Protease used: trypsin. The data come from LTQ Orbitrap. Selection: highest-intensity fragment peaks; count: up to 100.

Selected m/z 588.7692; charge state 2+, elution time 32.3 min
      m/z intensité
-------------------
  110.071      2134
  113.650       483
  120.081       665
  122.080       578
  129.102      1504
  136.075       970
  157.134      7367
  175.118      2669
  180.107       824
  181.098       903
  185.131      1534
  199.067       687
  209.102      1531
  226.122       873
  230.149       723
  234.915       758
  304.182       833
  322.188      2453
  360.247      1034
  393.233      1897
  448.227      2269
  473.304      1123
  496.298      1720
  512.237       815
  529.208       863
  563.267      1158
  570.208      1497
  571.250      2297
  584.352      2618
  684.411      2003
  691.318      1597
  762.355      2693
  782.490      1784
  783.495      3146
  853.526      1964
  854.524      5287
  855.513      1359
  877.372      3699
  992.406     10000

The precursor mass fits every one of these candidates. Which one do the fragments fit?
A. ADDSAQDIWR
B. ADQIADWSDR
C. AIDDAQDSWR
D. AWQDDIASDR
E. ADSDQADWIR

Answer: C
Matched ions (b and y): 1 for A, 2 for B, 8 for C, 1 for D and 1 for E.

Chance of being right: 99%
Assignments: 992.406 (y8); 157.134 (a2); 877.372 (y7); 762.355 (y6); 175.118 (y1); 448.227 (y3); 691.318 (y5); 185.131 (b2); 563.267 (y4)
Likely also present: ALHAVVPAALGR, charge 2, m/z 587.86; its peaks: 322.188 (b3); 584.352 (y6); 782.490 (y8); 853.526 (y9)